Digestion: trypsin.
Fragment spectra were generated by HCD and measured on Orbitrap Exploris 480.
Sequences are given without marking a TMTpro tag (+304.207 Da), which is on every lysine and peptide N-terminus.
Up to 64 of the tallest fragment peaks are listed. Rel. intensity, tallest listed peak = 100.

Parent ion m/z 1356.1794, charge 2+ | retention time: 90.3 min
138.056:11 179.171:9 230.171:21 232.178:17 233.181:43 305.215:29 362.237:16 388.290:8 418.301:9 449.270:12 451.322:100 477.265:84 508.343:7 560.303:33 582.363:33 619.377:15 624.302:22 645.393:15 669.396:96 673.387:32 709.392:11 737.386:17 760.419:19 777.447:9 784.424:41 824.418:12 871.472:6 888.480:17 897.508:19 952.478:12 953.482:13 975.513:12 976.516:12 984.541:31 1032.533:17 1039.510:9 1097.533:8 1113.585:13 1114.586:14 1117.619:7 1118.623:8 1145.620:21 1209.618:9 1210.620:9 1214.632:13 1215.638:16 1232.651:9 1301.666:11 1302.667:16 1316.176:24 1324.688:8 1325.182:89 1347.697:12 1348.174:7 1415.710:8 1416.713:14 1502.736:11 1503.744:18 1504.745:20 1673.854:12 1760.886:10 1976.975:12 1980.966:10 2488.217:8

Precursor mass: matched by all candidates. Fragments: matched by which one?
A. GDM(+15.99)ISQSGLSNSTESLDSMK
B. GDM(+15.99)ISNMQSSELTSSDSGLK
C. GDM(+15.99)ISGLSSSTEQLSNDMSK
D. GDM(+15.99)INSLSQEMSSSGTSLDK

Choice A, GDM(+15.99)ISQSGLSNSTESLDSMK. Matches (b and y ions) = 19 for A, 6 for B, 8 for C and 5 for D.

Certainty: 0.99
Peak identities:
* 305.215 = whole tag
* 362.237 = b1
* 449.270 = a2
* 451.322 = y1
* 477.265 = b2
* 560.303 = b3-64
* 582.363 = y2
* 624.302 = b3
* 669.396 = y3
* 673.387 = b4-64
* 709.392 = a4
* 737.386 = b4
* 760.419 = b5-64
* 784.424 = y4
* 824.418 = b5
* 888.480 = b6-64
* 897.508 = y5
* 952.478 = b6
* 953.482 = b6 M+1
* 975.513 = b7-64
* 976.516 = b7-64 M+1
* 984.541 = y6
* 1032.533 = b8-64
* 1039.510 = b7
* 1113.585 = y7
* 1114.586 = y7 M+1
* 1145.620 = b9-64
* 1209.618 = b9
* 1210.620 = b9 M+1
* 1214.632 = y8
* 1215.638 = y8 M+1
* 1232.651 = b10-64
* 1301.666 = y9
* 1302.667 = y9 M+1
* 1415.710 = y10
* 1502.736 = y11
* 1503.744 = y11 M+1
* 1504.745 = y11 M+2